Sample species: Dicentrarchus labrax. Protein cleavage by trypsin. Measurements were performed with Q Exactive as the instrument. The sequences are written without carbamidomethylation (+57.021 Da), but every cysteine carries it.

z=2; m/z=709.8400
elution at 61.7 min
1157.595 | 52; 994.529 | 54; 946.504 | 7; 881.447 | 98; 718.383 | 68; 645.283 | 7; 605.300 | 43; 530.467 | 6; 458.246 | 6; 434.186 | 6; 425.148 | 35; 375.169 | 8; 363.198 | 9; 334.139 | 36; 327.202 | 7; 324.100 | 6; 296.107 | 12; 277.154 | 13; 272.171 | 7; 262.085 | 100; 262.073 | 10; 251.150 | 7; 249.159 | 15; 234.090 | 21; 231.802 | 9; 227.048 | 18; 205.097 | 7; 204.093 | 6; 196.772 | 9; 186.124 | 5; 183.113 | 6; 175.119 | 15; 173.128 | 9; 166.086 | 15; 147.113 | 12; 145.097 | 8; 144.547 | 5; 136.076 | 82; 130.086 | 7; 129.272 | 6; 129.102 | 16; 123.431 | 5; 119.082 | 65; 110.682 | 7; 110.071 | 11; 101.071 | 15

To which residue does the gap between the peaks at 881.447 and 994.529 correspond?
Taking the difference yields 113.082, in agreement with leucine or isoleucine (L/I), residue mass 113.084.

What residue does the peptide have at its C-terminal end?
Arginine, written R.

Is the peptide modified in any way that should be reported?
No, there is none to report.

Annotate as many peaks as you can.
175.12 = y1 +R; 363.20 = y3 +TS; 605.30 = y5 +NQ; 718.38 = y6 +L; 881.45 = y7 +Y; 994.53 = y8 +L; 1157.60 = y9 +Y; 262.09 = b2 +TC; 425.15 = b3 +Y; 234.09 = a2; 249.16 = int. YL-CO; 277.15 = int. YL; 296.11 = int. CY-CO; 324.10 = int. CY; 101.07 = imm(Q); 136.08 = imm(Y)

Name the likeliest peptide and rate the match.
TCYLYLNQTSR - almost certain, 99%

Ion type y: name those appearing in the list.
y1, y3, y5, y6, y7, y8 and y9.

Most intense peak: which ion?
Ion b2 is the peak at m/z 262.085: the first 2 residues (TC), charge 1+.

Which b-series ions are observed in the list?
b2 and b3.

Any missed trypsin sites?
Missed cleavages: none.